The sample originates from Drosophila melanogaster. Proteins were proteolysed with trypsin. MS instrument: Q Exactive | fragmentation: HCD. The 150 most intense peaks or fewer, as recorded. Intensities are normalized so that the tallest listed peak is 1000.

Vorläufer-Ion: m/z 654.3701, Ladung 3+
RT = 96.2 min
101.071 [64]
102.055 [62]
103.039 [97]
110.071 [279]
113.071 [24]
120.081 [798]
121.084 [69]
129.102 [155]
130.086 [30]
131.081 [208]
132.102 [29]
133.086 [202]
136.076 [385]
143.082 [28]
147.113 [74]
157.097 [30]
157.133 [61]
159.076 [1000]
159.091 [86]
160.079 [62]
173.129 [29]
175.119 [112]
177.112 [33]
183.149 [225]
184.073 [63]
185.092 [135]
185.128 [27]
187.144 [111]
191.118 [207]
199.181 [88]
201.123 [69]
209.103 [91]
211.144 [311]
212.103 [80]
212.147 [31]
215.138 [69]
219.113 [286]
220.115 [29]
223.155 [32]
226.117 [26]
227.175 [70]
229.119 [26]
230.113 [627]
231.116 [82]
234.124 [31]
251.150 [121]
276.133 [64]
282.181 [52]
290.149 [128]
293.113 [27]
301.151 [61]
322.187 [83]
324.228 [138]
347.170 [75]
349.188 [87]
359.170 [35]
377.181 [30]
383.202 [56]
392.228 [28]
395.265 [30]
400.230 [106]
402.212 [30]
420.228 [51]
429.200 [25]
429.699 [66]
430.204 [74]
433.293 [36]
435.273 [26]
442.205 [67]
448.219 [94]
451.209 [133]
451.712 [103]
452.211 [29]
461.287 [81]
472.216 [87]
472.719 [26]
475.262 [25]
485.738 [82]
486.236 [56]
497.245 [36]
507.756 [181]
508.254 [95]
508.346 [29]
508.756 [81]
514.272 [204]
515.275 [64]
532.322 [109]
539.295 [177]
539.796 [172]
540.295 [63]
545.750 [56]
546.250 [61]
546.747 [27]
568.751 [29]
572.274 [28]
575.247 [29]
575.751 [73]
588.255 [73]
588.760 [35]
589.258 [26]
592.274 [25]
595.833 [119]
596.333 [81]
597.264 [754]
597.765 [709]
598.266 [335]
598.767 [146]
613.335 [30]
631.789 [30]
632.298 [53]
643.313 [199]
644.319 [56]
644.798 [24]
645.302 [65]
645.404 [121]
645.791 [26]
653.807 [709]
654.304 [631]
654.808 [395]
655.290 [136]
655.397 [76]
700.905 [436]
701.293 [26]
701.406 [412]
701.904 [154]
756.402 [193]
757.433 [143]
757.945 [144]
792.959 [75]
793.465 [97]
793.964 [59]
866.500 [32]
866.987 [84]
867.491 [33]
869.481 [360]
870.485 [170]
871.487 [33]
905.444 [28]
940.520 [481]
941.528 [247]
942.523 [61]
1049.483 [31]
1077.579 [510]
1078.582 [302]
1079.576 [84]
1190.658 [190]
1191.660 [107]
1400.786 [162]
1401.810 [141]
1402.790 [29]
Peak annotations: 101.071 [imm. Q], 102.055 [imm. E], 110.071 [imm. H], 120.081 [imm. F], 121.084 [imm. F+i], 131.081 [a2], 157.133 [int. AL-CO], 159.076 [b2], 160.079 [b2+i], 175.119 [y1], 183.149 [int. LP-CO], 185.128 [int. AL], 191.118 [int. AF-CO], 199.181 [int. IL-CO], 209.103 [int. HA], 211.144 [int. LP], 212.103 [b3-H2O], 212.147 [int. LP+i], 219.113 [int. AF], 220.115 [int. AF+i], 223.155 [int. LH-CO], 226.117 [int. PQ], 227.175 [int. IL], 230.113 [b3], 231.116 [b3+i], 251.150 [int. LH], 276.133 [int. GAF], 282.181 [int. ALP], 290.149 [int. AFA], 322.187 [int. LHA], 324.228 [int. LPI], 347.170 [int. GAFA], 349.188 [a4], 359.170 [b4-H2O], 377.181 [b4], 383.202 [y3-NH3], 395.265 [int. ALPI], 400.230 [y3], 430.204 [b5-H2O], 435.273 [int. ILHA], 448.219 [b5], 461.287 [int. PILH], 497.245 [y4-NH3], 514.272 [y4], 515.275 [y4+i], 532.322 [int. PILHA], 539.295 [y9^2], 539.796 [y9^2+i], 540.295 [y9^2+2i], 595.833 [y10^2], 596.333 [y10^2+i], 643.313 [y5], 644.319 [y5+i], 645.404 [int. PILHAL], 700.905 [y12^2], 701.406 [y12^2+i], 701.904 [y12^2+2i], 756.402 [y6], 757.433 [y13^2], 792.959 [y14^2], 793.465 [y14^2+i], 793.964 [y14^2+2i], 866.500 [y15^2], 869.481 [y7], 870.485 [y7+i], 871.487 [y7+2i], 940.520 [y8], 941.528 [y8+i], 942.523 [y8+2i], 1077.579 [y9], 1078.582 [y9+i], 1079.576 [y9+2i], 1190.658 [y10], 1191.660 [y10+i], 1400.786 [y12]
Candidates:
1) TGAFALPILHALLENPQR (almost certain, 99%)
PTMs: none; Formula: C90H145N25O24; Backbone bonds with an ion: 14 of 17; Organism: Drosophila melanogaster; Observed mass: 1960.088 Da; Order not shown by the fragments: T1-G2, P7-I8, P16-Q17